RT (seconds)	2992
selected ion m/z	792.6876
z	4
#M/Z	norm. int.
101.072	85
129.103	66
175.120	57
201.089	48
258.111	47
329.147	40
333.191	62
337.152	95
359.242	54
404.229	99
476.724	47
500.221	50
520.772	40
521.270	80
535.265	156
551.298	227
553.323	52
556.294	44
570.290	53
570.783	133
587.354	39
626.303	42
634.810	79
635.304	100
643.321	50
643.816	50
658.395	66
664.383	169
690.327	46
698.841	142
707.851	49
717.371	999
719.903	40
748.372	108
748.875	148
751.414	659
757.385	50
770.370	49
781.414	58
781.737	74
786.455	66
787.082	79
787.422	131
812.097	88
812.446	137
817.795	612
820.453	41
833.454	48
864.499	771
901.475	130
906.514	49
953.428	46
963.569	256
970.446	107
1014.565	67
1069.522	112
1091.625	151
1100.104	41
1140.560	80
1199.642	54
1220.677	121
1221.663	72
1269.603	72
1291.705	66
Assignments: 175.120 = y1, 359.242 = y3, 587.354 = y5, 658.395 = y6, 786.455 = y7, 901.475 = y8, 1014.565 = y9, 1199.642 = y11, 817.795 = y22³⁺, 717.371 = b6, 1291.705 = b11-H2O, 101.072 = Q immonium
Candidate sequences:
- GQLFRDPRPIEEAIKAFGQLDQAIDAIR 90%
Mods: none
Formula: C141H227N41O42
Theoretical neutral mass: 3166.6887 Da
Matched intensity: 29%
Bond coverage: 9 of 27
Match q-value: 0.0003
From protein: Chemotaxis protein (C3Y92_12585, A0A4P6HLF4)
Precursor neutral mass: 3166.721 Da
Order not fixed by the main ion series: G1-D6, P7-F17, G18-Q19, I24-D25, A26-I27
Looks chimeric with: QPQYKPMNVAEQVISLFAGTR (3+, m/z 793.09): 333.191 = y3, 404.229 = y4, 551.298 = y5, 664.383 = y6, 751.414 = y7, 864.499 = y8, 963.569 = y9, 1091.625 = y10, 1220.677 = y11

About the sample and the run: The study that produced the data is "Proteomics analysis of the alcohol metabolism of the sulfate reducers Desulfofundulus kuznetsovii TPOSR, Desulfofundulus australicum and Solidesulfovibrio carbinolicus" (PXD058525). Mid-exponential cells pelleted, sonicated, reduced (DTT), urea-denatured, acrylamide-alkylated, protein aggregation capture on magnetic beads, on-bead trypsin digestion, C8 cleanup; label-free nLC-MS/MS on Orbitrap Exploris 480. The sample: material: cells; genotype: wild type; treatment: electron donor: ethanol; dose: 20 mM; medium: sulfate basal medium with cobalt and vitamin B12; time: mid-exponential phase. Protein digestion was performed with trypsin. Tandem mass spectra were obtained on Orbitrap Exploris 480 by means of HCD fragmentation.